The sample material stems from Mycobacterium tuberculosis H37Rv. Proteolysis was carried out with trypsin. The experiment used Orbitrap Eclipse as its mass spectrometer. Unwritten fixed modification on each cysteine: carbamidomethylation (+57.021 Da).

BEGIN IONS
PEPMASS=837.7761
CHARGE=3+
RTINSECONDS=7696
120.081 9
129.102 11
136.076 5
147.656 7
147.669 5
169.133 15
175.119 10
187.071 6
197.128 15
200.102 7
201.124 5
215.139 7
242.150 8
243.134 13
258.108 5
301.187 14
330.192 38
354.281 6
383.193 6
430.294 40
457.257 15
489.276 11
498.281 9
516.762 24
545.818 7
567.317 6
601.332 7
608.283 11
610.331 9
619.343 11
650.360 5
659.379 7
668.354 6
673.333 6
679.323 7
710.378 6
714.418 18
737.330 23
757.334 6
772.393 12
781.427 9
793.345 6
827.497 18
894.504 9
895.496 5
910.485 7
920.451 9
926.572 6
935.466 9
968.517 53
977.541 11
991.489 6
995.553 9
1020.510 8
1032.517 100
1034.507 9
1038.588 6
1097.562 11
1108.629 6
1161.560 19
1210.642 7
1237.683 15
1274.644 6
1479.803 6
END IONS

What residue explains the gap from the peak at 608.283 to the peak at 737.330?
It works out to 129.047, which fits glutamate (E) (residue mass 129.043).

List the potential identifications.
AQKPVADALTLELEPVVEANM[+15.9949]TR [almost certain, 99%]

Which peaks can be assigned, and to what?
169.13: PV-CO internal, 175.12: y1, 187.07: AD internal, 197.13: PV internal, 200.10: b2, 215.14: LT internal, 243.13: LE internal, 258.11: ADA internal, 383.19: PVAD internal, 489.28: b10-H2O++, 498.28: b10++, 516.76: y9++, 545.82: b11-H2O++, 567.32: PVADAL internal, 608.28: y5, 610.33: b12-H2O++, 619.34: b12++, 710.38: b7, 737.33: y6, 772.39: y7-CH4SO, 781.43: b8, 894.50: b9, 935.47: y8, 968.52: y9-CH4SO, 977.54: b10-H2O, 995.55: b10, 1032.52: y9, 1097.56: y10-CH4SO, 1108.63: b11, 1161.56: y10, 1210.64: y11-CH4SO, 1237.68: b12, 1274.64: y11, 1479.80: b14

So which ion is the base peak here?
m/z 1032.517 is assigned as y9, that is, the last 9 residues (PVVEANMTR), charge 1+.

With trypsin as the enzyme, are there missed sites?
Missed sites: 0.